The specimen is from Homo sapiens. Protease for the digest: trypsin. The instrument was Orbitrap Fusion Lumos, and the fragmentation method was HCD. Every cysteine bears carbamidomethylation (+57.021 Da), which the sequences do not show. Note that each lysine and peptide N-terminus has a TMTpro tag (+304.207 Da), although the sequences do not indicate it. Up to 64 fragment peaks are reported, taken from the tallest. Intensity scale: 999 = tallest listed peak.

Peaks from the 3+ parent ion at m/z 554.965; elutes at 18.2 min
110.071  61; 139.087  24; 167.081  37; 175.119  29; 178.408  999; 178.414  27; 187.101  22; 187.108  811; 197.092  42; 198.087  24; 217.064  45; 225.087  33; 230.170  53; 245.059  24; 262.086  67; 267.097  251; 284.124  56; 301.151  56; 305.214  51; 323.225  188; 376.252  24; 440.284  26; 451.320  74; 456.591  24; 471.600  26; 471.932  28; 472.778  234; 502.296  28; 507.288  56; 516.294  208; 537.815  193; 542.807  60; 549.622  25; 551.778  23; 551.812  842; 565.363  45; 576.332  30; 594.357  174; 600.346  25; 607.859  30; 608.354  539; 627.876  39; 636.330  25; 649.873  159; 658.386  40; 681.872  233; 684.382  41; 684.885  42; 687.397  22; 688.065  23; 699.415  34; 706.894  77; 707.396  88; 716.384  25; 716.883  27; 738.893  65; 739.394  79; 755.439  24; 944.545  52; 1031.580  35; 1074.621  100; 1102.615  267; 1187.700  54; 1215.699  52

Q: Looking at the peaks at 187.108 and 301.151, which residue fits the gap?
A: The residue mass of asparagine (N) is 114.043, which matches the gap of 114.043.

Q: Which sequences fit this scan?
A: RPISADSAIM[+15.9949]NPA (0.99)

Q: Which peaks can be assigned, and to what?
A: 187.108 [y2], 262.086 [M[+15.9949]N internal], 284.124 [y3-NH3], 301.151 [y3], 305.214 [tag ion], 472.778 [b6^2+], 507.288 [b7-H2O^2+], 516.294 [b7^2+], 542.807 [b8-H2O^2+], 551.812 [b8^2+], 608.354 [b9^2+], 681.872 [b10^2+], 738.893 [b11^2+], 739.394 [b11^2+ iso1], 944.545 [b6], 1031.580 [b7], 1074.621 [a8], 1102.615 [b8], 1187.700 [a9], 1215.699 [b9]